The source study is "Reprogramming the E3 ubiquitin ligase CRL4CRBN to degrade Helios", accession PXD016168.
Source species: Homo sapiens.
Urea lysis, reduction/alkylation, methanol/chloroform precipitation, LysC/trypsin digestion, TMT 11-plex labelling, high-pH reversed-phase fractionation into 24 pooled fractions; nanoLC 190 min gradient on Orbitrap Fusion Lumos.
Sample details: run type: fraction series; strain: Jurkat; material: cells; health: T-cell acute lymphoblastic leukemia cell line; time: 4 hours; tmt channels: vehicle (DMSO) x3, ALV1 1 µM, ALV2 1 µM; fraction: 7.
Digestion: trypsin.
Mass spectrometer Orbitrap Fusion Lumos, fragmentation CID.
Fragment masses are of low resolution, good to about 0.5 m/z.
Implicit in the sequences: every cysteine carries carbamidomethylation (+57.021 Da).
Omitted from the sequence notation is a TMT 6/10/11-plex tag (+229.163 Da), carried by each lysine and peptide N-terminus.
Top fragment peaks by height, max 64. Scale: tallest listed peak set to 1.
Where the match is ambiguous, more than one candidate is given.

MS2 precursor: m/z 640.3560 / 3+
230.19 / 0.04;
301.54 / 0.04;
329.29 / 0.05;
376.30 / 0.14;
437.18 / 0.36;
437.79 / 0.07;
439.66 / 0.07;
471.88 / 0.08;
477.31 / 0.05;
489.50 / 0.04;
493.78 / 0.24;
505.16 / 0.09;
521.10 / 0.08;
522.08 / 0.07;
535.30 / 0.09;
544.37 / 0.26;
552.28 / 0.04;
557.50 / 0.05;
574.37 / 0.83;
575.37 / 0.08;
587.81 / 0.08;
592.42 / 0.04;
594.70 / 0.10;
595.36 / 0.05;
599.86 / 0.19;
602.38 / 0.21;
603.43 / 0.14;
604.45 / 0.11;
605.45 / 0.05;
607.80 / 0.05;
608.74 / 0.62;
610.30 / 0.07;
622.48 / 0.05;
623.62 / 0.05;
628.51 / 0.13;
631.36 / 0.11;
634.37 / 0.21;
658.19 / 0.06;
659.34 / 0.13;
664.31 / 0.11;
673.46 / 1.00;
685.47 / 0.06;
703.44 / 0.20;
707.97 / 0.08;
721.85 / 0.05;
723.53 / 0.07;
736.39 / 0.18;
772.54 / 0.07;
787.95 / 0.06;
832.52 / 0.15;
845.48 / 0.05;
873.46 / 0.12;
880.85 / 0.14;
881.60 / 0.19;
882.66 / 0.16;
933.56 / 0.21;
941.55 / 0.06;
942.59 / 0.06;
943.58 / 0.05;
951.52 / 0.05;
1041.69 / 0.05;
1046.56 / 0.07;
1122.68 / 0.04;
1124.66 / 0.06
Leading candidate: YETIHLTEEPTK (confident, 99%)
Elemental formula: C81[13C]8H141N17[15N]2O27 | Monoisotopic mass: 1918.0453 Da | Mass error: +0.4 ppm | Explained intensity: 63% | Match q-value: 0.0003 | Source protein: Activity-dependent neuroprotector homeobox protein (ADNP, Q9H2P0) | Protein positions: 936-947 | Species: Homo sapiens | Measured neutral mass: 1918.046 Da | Stretches of unproven order: Y1-I4
Matched peaks: 376.30 (y1) | 437.18 (b5^2+) | 477.31 (y2) | 493.78 (b6^2+) | 535.30 (b7-H2O^2+) | 544.37 (b7^2+) | 574.37 (y3) | 575.37 (y3 isotope) | 592.42 (y8^2+) | 595.36 (a3) | 599.86 (b8-H2O^2+) | 608.74 (b8^2+) | 634.37 (precursor-H2O^3+) | 664.31 (b9-H2O^2+) | 673.46 (b9^2+) | 685.47 (y4-H2O) | 703.44 (y4) | 721.85 (b10^2+) | 736.39 (b4) | 772.54 (b11^2+) | 832.52 (y5) | 845.48 (a5) | 873.46 (b5) | 933.56 (y6) | 1046.56 (y7)